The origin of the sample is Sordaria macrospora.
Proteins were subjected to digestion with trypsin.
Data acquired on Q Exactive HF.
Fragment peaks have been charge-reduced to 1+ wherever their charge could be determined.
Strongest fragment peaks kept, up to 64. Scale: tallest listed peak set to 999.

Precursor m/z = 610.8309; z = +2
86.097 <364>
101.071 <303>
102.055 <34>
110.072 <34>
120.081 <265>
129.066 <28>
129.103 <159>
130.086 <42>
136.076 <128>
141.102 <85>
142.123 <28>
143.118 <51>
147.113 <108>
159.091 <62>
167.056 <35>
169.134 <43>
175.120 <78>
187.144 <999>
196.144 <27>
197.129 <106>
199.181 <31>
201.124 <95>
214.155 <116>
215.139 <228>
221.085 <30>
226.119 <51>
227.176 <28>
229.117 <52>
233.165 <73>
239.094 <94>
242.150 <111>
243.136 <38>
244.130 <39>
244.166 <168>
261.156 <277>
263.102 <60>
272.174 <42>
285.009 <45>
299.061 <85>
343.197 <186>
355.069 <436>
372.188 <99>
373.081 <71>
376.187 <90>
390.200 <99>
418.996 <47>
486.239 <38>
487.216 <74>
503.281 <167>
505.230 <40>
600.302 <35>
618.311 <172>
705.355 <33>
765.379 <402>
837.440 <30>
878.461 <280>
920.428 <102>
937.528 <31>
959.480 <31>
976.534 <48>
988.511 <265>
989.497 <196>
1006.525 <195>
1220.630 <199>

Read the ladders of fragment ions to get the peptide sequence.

The precursor at m/z 610.8309 with charge 2+ has a neutral mass of 1219.647 Da.

From the C-terminus, the y series, with water plus one proton (19.018) as its origin:
y1 147.113: +128.095 = K
y2 261.156: +114.043 = N
y3 390.200: +129.044 = E
y4 503.281: +113.081 = L/I
y5 618.311: +115.030 = D
y6 765.379: +147.068 = F
y7 878.461: +113.082 = L/I
y8 1006.525: +128.064 = Q
MH+ minus the last y ion: 214.13 = a gap (could be L/I + T, in either order)

b series | from N-terminus | start H+ (1.007):
b2 215.139: +214.132 = a gap (could be L/I + T, in either order)
b3 343.197: +128.058 = Q

So far the sequence reads <gap 214.132>QLFDLENK, with masses in place of the unread parts. Any L could be I.

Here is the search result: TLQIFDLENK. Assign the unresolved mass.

- TL: calculated 214.132, observed 214.132
Whole peptide: calculated 1219.645 Da, measured 1219.647.

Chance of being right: 99%
Fragment assignments:
  147.113 y1
  261.156 y2
  390.200 y3
  503.281 y4
  618.311 y5
  765.379 y6
  878.461 y7
  1006.525 y8
  215.139 b2
  343.197 b3
  129.103 y1-H2O
  130.086 y1-NH3
  244.130 y2-NH3
  372.188 y3-H2O
  600.302 y5-H2O
  988.511 y8-H2O
  989.497 y8-NH3
  197.129 b2-H2O
  187.144 a2
  201.124 int. DL-CO
  214.155 int. LQ-CO
  229.117 int. DL
  242.150 int. LQ
  243.136 int. LE
  263.102 int. FD
  376.187 int. IFD
  505.230 int. FDLE
  86.097 imm(L/I)
  101.071 imm(Q)
  102.055 imm(E)
  120.081 imm(F)